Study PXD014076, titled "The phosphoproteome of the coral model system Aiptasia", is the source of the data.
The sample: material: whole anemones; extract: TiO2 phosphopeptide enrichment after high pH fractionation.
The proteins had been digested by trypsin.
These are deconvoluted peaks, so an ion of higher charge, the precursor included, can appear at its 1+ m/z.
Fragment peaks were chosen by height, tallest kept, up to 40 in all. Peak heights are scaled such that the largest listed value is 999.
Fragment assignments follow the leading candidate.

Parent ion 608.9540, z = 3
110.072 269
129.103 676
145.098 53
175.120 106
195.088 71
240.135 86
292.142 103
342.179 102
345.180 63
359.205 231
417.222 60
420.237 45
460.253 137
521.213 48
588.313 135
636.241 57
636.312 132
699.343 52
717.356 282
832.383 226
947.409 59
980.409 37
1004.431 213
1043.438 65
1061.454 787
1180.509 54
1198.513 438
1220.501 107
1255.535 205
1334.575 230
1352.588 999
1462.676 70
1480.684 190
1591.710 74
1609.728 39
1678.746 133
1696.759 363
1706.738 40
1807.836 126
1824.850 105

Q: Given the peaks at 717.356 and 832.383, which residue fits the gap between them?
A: The peaks are 115.027 apart, matching aspartate (D) with residue mass 115.027.

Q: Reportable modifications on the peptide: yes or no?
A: No.

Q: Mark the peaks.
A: 175.120 is y1; 359.205 is y3; 460.253 is y4; 588.313 is y5; 717.356 is y6; 832.383 is y7; 947.409 is y8; 1004.431 is y9; 1061.454 is y10; 1198.513 is y11; 1255.535 is y12; 1352.588 is y13; 1480.684 is y14; 1609.728 is y15; 1696.759 is y16; 345.180 is b3; 342.179 is y3-NH3; 699.343 is y6-H2O; 1043.438 is y10-H2O; 1180.509 is y11-H2O; 1334.575 is y13-H2O; 1462.676 is y14-H2O; 1591.710 is y15-H2O; 1678.746 is y16-H2O; 1824.850 is prec; 195.088 is internal GH; 292.142 is internal PGH; 420.237 is internal KPGH; 521.213 is internal PGHGGD; 110.072 is H immonium

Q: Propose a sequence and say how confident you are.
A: {"KSEKPGHGGDDEQTPSR": "99%"}

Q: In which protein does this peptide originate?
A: Uncharacterized protein (A0A913YR76), residues 419 to 435 (not unique: other genes encoding it, 24).

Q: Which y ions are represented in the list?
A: y1, y3, y4, y5, y6, y7, y8, y9, y10, y11, y12, y13, y14, y15 and y16.

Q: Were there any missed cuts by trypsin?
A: Number missed: 1, directly after K1.